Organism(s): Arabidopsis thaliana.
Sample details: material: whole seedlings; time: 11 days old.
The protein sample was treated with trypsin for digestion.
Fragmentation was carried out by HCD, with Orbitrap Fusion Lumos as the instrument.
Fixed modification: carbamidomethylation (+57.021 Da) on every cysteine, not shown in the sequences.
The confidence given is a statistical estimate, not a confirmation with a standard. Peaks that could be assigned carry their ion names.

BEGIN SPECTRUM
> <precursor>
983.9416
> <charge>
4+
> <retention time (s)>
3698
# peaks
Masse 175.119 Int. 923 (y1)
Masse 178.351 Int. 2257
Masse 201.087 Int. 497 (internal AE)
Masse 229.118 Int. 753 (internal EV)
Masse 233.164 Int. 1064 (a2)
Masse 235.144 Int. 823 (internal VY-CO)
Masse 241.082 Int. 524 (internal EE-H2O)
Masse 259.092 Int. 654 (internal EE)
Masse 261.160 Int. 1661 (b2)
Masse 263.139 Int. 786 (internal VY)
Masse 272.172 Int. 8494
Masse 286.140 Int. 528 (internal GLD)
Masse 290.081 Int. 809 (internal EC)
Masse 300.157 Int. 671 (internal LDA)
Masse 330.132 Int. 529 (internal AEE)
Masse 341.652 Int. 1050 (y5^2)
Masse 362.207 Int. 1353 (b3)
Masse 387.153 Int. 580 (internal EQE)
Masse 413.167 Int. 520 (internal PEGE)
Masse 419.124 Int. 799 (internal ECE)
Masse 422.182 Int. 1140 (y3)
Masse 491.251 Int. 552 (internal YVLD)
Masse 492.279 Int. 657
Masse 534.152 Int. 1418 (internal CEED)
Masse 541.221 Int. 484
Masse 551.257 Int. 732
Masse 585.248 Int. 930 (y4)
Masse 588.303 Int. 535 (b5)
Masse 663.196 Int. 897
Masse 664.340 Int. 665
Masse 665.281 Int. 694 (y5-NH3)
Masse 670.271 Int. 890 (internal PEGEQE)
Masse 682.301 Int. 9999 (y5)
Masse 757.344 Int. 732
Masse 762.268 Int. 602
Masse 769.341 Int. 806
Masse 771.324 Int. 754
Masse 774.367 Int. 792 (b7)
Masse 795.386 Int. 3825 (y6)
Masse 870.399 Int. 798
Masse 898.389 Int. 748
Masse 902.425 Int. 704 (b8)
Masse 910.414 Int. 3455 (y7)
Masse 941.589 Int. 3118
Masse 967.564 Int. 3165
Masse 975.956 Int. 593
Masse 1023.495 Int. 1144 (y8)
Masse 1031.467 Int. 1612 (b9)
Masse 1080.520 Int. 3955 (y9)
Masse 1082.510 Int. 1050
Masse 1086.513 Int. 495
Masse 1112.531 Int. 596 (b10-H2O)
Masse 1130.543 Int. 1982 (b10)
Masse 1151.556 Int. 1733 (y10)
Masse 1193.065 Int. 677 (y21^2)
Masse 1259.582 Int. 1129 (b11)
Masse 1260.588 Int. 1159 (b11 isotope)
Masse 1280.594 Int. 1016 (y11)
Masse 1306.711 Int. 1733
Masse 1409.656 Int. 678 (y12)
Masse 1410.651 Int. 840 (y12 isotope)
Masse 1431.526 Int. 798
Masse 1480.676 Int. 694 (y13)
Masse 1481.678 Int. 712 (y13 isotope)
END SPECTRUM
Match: FITPEGEQEVECEEDVYVLDAAEEAGLDLPYSCR
Certainty: firm
Other contenders: none in contention
PTMs: only the fixed ones; Mass error: +2.1 ppm; Share of listed intensity explained: 66%; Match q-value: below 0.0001; Observed mass: 3931.737 Da; Order not shown by the fragments: F1-I2, P4-E5, G6-E7, C12-E13, E14-A21, S32-C33